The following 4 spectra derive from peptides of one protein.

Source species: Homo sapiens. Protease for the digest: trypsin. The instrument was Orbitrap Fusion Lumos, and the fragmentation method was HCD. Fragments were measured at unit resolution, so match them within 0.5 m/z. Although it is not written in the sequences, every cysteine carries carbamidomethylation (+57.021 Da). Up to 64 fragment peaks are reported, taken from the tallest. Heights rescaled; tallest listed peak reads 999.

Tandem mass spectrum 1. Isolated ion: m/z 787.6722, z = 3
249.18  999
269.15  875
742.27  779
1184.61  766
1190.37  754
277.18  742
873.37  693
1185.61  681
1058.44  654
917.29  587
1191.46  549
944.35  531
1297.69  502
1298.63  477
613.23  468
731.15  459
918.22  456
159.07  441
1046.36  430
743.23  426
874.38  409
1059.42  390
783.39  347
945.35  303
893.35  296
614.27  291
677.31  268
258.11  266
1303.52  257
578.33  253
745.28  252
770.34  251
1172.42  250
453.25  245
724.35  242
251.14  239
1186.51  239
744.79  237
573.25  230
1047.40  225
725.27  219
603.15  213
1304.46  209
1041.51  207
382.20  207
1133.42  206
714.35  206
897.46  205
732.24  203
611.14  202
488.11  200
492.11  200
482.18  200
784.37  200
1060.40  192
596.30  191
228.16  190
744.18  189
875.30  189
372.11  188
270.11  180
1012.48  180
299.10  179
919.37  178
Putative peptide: KPDCDDWESGLNAMECALHL (near certain)
Marked peaks:
249.18  999 ?
269.15  875 y2
742.27  779 y6
1184.61  766 ?
1190.37  754 b10
277.18  742 ?
873.37  693 y7
1185.61  681 ?
1058.44  654 y9
917.29  587 b7
1191.46  549 b10 iso1
944.35  531 y8
1297.69  502 ?
1298.63  477 ?
613.23  468 y5
731.15  459 b6
918.22  456 ?
159.07  441 Imm-W
1046.36  430 b8
743.23  426 y6 iso1
874.38  409 y7 iso1
1059.42  390 y9 iso1
783.39  347 ?
945.35  303 y8 iso1
893.35  296 ?
614.27  291 ?
677.31  268 ?
258.11  266 ?
1303.52  257 b11
578.33  253 ?
745.28  252 b13^2
770.34  251 ?
1172.42  250 b10-H2O
453.25  245 y4
724.35  242 y6-H2O
251.14  239 y2-H2O or b4^2
1186.51  239 ?
744.79  237 ?
573.25  230 ?
1047.40  225 b8 iso1
725.27  219 ?
603.15  213 ?
1304.46  209 b11 iso1
1041.51  207 ?
382.20  207 y3
1133.42  206 b9
714.35  206 ?
897.46  205 ?
732.24  203 b6 iso1
611.14  202 ?
488.11  200 ?
492.11  200 ?
482.18  200 ?
784.37  200 ?
1060.40  192 ?
596.30  191 ?
228.16  190 ?
744.18  189 ?
875.30  189 ?
372.11  188 ?
270.11  180 ?
1012.48  180 ?
299.10  179 ?
919.37  178 ?

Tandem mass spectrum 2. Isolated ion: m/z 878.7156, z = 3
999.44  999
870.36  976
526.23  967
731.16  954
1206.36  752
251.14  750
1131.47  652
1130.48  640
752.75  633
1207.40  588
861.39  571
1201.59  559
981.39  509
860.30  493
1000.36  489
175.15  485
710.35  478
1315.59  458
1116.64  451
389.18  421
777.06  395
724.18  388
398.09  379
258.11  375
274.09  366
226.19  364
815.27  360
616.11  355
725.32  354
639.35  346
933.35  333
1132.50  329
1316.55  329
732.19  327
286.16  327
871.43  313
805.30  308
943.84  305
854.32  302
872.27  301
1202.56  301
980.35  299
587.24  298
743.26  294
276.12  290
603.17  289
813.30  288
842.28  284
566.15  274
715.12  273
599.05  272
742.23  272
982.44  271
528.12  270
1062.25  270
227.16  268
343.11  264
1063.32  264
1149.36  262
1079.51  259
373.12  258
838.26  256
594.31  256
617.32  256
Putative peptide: KPDCDDW[+15.9949]ESGLNAMECALHLEK (very likely)
Marked peaks:
999.44  999 y8
870.36  976 y7
526.23  967 y4
731.16  954 b6
1206.36  752 b10
251.14  750 b4^2
1131.47  652 ?
1130.48  640 y9
752.75  633 b13^2
1207.40  588 b10 iso1
861.39  571 ?
1201.59  559 y10
981.39  509 ?
860.30  493 ?
1000.36  489 y8 iso1
175.15  485 ?
710.35  478 y6
1315.59  458 y11
1116.64  451 ?
389.18  421 y3
777.06  395 ?
724.18  388 ?
398.09  379 ?
258.11  375 ?
274.09  366 ?
226.19  364 b2
815.27  360 ?
616.11  355 b5
725.32  354 ?
639.35  346 y5
933.35  333 b7
1132.50  329 ?
1316.55  329 y11 iso1
732.19  327 b6 iso1
286.16  327 ?
871.43  313 y7 iso1
805.30  308 ?
943.84  305 ?
854.32  302 ?
872.27  301 ?
1202.56  301 y10 iso1
980.35  299 ?
587.24  298 ?
743.26  294 y13^2
276.12  290 y2
603.17  289 ?
813.30  288 ?
842.28  284 y15-H2O^2
566.15  274 b9-H2O^2 or y9^2
715.12  273 y12^2
599.05  272 ?
742.23  272 ?
982.44  271 ?
528.12  270 ?
1062.25  270 b8
227.16  268 ?
343.11  264 ?
1063.32  264 ?
1149.36  262 b9
1079.51  259 ?
373.12  258 ?
838.26  256 ?
594.31  256 ?
617.32  256 ?

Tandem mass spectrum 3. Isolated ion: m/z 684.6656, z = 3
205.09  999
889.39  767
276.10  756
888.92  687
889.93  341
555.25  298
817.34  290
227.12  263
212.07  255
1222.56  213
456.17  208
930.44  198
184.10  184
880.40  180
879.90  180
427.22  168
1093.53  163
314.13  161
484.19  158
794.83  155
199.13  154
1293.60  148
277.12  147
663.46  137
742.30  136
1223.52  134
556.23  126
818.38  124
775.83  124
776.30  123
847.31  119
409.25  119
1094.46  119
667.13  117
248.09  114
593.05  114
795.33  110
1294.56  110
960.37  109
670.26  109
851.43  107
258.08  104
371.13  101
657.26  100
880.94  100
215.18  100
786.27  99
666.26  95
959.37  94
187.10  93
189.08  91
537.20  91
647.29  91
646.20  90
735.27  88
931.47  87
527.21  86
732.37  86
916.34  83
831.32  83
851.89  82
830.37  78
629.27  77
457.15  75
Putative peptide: M[+15.9949]GAPESGLAEYLFDKHTLG (near certain)
Marked peaks:
205.09  999 b2
889.39  767 y16^2
276.10  756 b3
888.92  687 ?
889.93  341 ?
555.25  298 y5
817.34  290 y7
227.12  263 ?
212.07  255 ?
1222.56  213 y10
456.17  208 ?
930.44  198 y8
184.10  184 ?
880.40  180 ?
879.90  180 ?
427.22  168 y4
1093.53  163 y9
314.13  161 ?
484.19  158 b5-H2O
794.83  155 ?
199.13  154 ?
1293.60  148 y11
277.12  147 ?
663.46  137 ?
742.30  136 ?
1223.52  134 y10 iso1
556.23  126 y5 iso1
818.38  124 y7 iso1
775.83  124 y14^2
776.30  123 ?
847.31  119 ?
409.25  119 y7^2 or y4-H2O
1094.46  119 y9 iso1
667.13  117 ?
248.09  114 a3
593.05  114 ?
795.33  110 ?
1294.56  110 y11 iso1
960.37  109 ?
670.26  109 y6
851.43  107 ?
258.08  104 b3-H2O
371.13  101 ?
657.26  100 ?
880.94  100 ?
215.18  100 ?
786.27  99 ?
666.26  95 ?
959.37  94 b10
187.10  93 b2-H2O or b4^2
189.08  91 y2
537.20  91 ?
647.29  91 y11^2
646.20  90 b7
735.27  88 ?
931.47  87 y8 iso1
527.21  86 ?
732.37  86 y13^2
916.34  83 ?
831.32  83 ?
851.89  82 ?
830.37  78 b9
629.27  77 ?
457.15  75 ?

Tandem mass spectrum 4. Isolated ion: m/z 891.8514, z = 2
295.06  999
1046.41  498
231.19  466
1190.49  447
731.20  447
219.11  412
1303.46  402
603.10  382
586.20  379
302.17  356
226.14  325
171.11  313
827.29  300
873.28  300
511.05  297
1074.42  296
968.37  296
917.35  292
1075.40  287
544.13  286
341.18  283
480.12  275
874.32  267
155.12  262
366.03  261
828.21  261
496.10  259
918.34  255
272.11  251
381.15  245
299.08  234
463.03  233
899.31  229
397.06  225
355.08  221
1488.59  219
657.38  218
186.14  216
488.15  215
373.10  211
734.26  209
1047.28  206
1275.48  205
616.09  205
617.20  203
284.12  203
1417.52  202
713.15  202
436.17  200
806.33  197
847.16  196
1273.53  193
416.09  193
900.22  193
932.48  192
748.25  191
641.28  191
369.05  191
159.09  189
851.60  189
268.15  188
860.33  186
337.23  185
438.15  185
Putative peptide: KPDCDDWESGLNAM[+15.9949]E (near certain)
Marked peaks:
295.06  999 y2
1046.41  498 b8
231.19  466 ?
1190.49  447 b10
731.20  447 b6
219.11  412 ?
1303.46  402 b11
603.10  382 ?
586.20  379 ?
302.17  356 ?
226.14  325 b2
171.11  313 ?
827.29  300 ?
873.28  300 ?
511.05  297 ?
1074.42  296 ?
968.37  296 ?
917.35  292 b7
1075.40  287 ?
544.13  286 ?
341.18  283 b3
480.12  275 y4
874.32  267 ?
155.12  262 ?
366.03  261 y3
828.21  261 ?
496.10  259 ?
918.34  255 ?
272.11  251 ?
381.15  245 ?
299.08  234 ?
463.03  233 y4-NH3
899.31  229 b7-H2O
397.06  225 ?
355.08  221 ?
1488.59  219 b13
657.38  218 ?
186.14  216 ?
488.15  215 ?
373.10  211 ?
734.26  209 ?
1047.28  206 b8 iso1
1275.48  205 a11
616.09  205 b5
617.20  203 ?
284.12  203 ?
1417.52  202 b12
713.15  202 b6-H2O
436.17  200 ?
806.33  197 ?
847.16  196 ?
1273.53  193 ?
416.09  193 ?
900.22  193 ?
932.48  192 ?
748.25  191 ?
641.28  191 ?
369.05  191 ?
159.09  189 Imm-W
851.60  189 ?
268.15  188 ?
860.33  186 ?
337.23  185 ?
438.15  185 ?

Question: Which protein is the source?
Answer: Ferritin heavy chain (FTH1, P02794).

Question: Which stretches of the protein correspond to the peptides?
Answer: KPDCDDWESGLNAME (88-102), KPDCDDWESGLNAMECALHL (88-107), KPDCDDWESGLNAMECALHLEK (88-109), MGAPESGLAEYLFDKHTLG (159-177).

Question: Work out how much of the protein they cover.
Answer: Coverage 22% (41/183 residues).